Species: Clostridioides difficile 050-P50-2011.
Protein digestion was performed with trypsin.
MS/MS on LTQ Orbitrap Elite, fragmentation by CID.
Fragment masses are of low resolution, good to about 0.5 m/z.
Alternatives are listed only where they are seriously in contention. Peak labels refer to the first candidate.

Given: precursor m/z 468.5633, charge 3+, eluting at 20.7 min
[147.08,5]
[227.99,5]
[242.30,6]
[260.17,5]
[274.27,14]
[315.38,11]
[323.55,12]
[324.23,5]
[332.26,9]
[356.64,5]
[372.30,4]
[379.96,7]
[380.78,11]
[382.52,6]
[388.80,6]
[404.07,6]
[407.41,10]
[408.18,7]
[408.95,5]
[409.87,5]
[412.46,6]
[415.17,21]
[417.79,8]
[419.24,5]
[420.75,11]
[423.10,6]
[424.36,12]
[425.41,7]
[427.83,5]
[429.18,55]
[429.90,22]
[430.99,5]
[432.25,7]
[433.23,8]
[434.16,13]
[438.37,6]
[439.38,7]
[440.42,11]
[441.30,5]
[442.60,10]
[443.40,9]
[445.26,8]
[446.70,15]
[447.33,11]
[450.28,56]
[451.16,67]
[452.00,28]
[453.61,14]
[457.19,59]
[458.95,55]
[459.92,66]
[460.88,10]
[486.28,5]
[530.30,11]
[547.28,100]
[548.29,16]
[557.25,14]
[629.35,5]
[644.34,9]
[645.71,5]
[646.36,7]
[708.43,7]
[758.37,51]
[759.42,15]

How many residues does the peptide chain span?
13 residues.

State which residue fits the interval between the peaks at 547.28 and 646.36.
The gap comes to 99.08. The residue that fits is valine (V), residue mass 99.07.

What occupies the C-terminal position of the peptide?
K, lysine.

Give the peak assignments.
m/z 547.28: y5+
m/z 459.92: y9++
m/z 429.18: b8++
m/z 758.37: b7+
m/z 548.29: y5+ isotope
m/z 759.42: b7+ isotope
m/z 557.25: b5+
m/z 274.27: y5++
m/z 424.36: y8++
m/z 323.55: y6++
m/z 380.78: y7++
m/z 530.30: y5-NH3+
m/z 644.34: b6+
m/z 332.26: y3+
m/z 646.36: y6+
m/z 147.08: y1+
m/z 486.28: b4+
m/z 227.99: b2+

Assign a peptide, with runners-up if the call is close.
LNEEASNVSQGQK (confident, 99%)

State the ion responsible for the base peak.
m/z 547.28 is due to y5+, that is, the last 5 residues (SQGQK), charge 1+.